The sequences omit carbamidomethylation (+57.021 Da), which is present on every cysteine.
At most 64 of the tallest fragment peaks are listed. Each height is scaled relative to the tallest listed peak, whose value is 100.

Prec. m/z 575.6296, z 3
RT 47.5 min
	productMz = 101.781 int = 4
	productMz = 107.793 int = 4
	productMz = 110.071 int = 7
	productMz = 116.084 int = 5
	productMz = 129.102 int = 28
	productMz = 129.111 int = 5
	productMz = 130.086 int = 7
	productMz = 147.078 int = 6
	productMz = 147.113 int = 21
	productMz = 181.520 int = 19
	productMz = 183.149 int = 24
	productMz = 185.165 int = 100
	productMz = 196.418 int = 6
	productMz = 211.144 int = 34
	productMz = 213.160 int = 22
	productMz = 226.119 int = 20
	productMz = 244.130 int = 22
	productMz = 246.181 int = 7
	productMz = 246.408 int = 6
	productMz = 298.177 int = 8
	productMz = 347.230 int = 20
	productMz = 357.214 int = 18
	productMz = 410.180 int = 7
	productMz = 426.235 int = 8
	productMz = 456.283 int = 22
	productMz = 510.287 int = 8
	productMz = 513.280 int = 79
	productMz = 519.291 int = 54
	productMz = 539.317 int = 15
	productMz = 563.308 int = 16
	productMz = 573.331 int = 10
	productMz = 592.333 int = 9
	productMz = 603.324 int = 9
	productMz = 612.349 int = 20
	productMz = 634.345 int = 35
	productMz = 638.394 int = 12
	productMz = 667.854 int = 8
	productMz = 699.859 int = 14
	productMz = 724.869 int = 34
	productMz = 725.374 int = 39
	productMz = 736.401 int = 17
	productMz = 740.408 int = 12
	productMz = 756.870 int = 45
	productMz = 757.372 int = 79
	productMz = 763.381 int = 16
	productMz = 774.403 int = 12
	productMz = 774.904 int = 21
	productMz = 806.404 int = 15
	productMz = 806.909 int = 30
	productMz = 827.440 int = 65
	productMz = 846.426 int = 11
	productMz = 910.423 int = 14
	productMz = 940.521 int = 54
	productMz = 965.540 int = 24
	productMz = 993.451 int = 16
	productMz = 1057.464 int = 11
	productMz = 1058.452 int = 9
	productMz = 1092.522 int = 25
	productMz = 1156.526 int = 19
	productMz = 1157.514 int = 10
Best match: LVDKIVM[Oxidation]M[Oxidation]EATDTVK
Match confidence: confident
Not ruled out: none close
Modifications: oxidation on M7 and oxidation on M8 | Chemical formula: C73H129N17O26S2 | Precursor mass error: -3.8 ppm | Matched intensity: 49% | Bond coverage: 12 of 14 | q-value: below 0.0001 | From protein: Serine aminopeptidase S33 domain-containing protein (TGME49_286580, S8F5C0) | Position in protein: 780-794 | Protein's organism: Toxoplasma gondii | Precursor neutral mass: 1723.867 Da | Stretches of unproven order: D3-K4, T11-D12
Marked peaks:
- y1-18, 129.102
- y1-17, 130.086
- y1, 147.113
- a2, 185.165
- b2, 213.160
- y2, 246.181
- y3, 347.230
- int(DKI), 357.214
- b4, 456.283
- y5, 563.308
- y6, 634.345
- y13-64^2+, 724.869
- y13-64^2+ 13C, 725.374
- y13^2+, 756.870
- y13^2+ 13C, 757.372
- y7, 763.381
- y14-64^2+, 774.403
- y14-64^2+ 13C, 774.904
- y14^2+, 806.404
- y8-64, 846.426
- y8, 910.423
- y9, 1057.464
- y10-64, 1092.522
- y10, 1156.526
Likely also present: LPLSQVPGSPR/2 at m/z 575.83, with b2 211.144, y5 513.280, b5 539.317, y6 612.349, b6 638.394, y7 740.408, y8 827.440, y9 940.521

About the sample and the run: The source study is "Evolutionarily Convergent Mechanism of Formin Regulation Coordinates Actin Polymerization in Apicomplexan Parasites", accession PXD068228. The sample analysed here came from Toxoplasma gondii ME49. Bead-bound proteins boiled in reducing buffer, partly separated on 12% Bis-Tris gel, Coomassie-stained, excised, reduced, alkylated, trypsin-digested in gel; 2 h C18 nanoLC on Orbitrap Eclipse, data-dependent HCD MS2. Sample conditions: strain: ME49; extract: in-gel tryptic digest. Digestion was done with trypsin. Run on Orbitrap Eclipse.